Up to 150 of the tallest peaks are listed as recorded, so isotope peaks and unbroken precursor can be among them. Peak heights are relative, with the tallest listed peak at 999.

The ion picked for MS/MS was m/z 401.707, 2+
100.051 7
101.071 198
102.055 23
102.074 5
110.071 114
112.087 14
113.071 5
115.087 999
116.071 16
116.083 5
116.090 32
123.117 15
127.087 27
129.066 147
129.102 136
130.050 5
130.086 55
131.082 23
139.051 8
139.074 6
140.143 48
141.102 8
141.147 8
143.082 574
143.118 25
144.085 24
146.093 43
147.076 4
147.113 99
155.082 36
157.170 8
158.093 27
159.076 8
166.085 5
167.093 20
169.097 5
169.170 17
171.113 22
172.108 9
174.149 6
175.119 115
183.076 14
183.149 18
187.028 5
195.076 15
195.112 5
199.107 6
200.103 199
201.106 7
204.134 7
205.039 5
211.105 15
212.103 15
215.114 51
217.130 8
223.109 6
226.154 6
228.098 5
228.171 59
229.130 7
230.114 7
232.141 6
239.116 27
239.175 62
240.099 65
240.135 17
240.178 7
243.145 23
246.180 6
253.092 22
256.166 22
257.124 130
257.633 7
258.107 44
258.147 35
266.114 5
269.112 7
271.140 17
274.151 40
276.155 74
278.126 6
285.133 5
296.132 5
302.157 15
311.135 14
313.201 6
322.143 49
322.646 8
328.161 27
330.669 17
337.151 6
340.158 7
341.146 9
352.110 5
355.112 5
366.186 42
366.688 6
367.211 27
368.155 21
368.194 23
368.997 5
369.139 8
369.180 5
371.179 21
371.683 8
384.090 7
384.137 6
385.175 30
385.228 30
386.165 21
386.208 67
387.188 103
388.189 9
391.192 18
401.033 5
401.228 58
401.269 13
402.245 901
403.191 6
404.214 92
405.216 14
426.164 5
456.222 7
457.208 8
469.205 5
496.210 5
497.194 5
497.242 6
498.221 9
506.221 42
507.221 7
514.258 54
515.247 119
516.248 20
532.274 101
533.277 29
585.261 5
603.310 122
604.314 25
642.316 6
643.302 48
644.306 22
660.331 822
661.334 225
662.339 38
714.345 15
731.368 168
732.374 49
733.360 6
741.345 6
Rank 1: AAGAQQEK
Match probability: 0.99
Modified residues: none | Intensity explained: 67% | Backbone bonds with an ion: 7 of 7 | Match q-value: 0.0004 | Protein's organism: Homo sapiens | Neutral mass: 801.399 Da | Specificity: one end was not made by the enzyme
Fragment annotation: 115.087 a2 | 660.331 y6 | 143.082 b2 | 661.334 y6 iso1 | 200.103 b3 | 101.071 Imm-Q | 731.368 y7 | 129.066 int. AG | 129.102 y1-H2O | 257.124 int. QQ | 603.310 y5 | 515.247 y4-NH3 | 387.188 y3-NH3 | 532.274 y4 | 147.113 y1 | 404.214 y3 | 276.155 y2 | 386.208 y3-H2O | 240.099 int. QE-H2O | 130.086 y1-NH3 | 514.258 y4-H2O | 732.374 y7 iso1 | 643.302 y6-NH3 | 258.107 int. QE | 366.186 y7++ | 662.339 y6 iso2 | 258.147 y2-H2O | 116.090 a2 iso1 | 533.277 y4 iso1 | 328.161 int. AQQ | 604.314 y5 iso1 | 144.085 b2 iso1 | 243.145 a4 | 102.055 Imm-E | 644.306 y6-NH3 iso1 | 386.165 int. QQE | 368.155 int. QQE-H2O | 516.248 y4-NH3 iso1 | 271.140 b4 | 330.669 y6++ | 302.157 y5++ | 714.345 y7-NH3 | 405.216 y3 iso1 | 172.108 a3 | 388.189 y3-NH3 iso1 | 457.208 int. AQQE | 257.633 y4-H2O++ | 229.130 int. QQ-CO | 201.106 b3 iso1 | 230.114 int. QE-CO | 642.316 y6-H2O | 366.688 y7++ iso1 | 102.074 Imm-Q iso1

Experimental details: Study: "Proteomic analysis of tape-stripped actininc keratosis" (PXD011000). The sample material stems from Homo sapiens. The sample: material: skin stratum corneum (tape strip); clinical group: actinic keratosis lesion. Digestion was done with trypsin. Acquisition: HCD on Q Exactive.